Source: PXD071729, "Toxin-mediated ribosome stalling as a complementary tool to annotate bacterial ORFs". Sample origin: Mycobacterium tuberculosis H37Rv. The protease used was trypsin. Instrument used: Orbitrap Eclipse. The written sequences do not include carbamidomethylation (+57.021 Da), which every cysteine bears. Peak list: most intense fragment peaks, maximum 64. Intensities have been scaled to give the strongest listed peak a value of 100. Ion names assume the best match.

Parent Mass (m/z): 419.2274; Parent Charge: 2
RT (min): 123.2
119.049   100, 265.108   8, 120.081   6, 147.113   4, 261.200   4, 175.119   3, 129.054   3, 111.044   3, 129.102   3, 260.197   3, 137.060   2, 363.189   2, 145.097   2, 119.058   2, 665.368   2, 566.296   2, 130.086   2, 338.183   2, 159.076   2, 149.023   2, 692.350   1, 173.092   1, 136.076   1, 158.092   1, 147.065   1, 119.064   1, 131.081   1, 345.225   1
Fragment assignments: 175.119 (y1 +R); 338.183 (y2 +Y); 566.296 (y4 +VE); 665.368 (y5 +V); 173.092 (b2 +TA); 158.092 (y1-NH3); 145.097 (a2); 136.076 (imm Y)
Top hit: TAVVEYR
P(correct): 0.90
Lower-ranked matches: none close
Mods: none
Chemical formula: C37H60N10O12
Theoretical neutral mass: 836.4392 Da
Explained intensity: 9%
Cleavages seen: 4 of 6
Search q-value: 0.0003
From protein: Mycolipanoate synthase (msl3, A0A089QRB9)
Protein positions: 1391-1397
Organism: Mycobacterium tuberculosis
Neutral mass: 836.440 Da
Order taken from the database: T1-A2, V4-E5